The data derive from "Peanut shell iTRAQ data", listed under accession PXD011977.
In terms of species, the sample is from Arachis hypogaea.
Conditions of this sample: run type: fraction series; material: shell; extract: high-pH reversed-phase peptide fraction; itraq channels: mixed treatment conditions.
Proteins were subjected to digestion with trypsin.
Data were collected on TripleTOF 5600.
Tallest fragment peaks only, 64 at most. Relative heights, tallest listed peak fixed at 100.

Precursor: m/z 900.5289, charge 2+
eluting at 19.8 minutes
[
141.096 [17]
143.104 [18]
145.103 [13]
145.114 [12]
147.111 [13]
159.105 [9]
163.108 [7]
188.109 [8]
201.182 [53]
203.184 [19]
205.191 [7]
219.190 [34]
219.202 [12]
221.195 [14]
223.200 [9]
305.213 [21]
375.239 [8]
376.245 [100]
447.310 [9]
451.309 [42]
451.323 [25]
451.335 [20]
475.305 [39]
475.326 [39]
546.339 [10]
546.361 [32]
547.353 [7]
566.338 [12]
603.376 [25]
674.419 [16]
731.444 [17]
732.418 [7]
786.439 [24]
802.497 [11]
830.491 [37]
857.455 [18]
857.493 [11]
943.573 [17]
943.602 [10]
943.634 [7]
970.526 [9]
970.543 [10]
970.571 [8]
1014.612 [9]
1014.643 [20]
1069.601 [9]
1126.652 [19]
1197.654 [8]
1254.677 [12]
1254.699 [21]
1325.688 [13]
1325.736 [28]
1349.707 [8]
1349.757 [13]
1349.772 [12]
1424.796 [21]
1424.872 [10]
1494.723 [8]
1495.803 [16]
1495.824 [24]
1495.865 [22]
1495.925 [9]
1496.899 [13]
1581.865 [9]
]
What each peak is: y1 451.323 | y2 566.338 | y4 786.439 | y5 857.455 | y6 970.543 | y7 1069.601 | y8 1126.652 | y10 1254.699 | y11 1325.736 | y12 1424.796 | b1 376.245 | b2 475.326 | b3 546.361 | b4 603.376 | b5 674.419 | b6 731.444 | b7 830.491 | b8 943.602 | b9 1014.612 | b12 1349.757 | whole tag 305.213
Top candidate: [iTRAQ8plex]-AVAGAGVLAGYDK[iTRAQ8plex], 99%
Modified residues: an iTRAQ 8-plex tag on the N-terminus and an iTRAQ 8-plex tag on K13
Intensity explained: 44%
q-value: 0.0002
Measured neutral mass: 1799.043 Da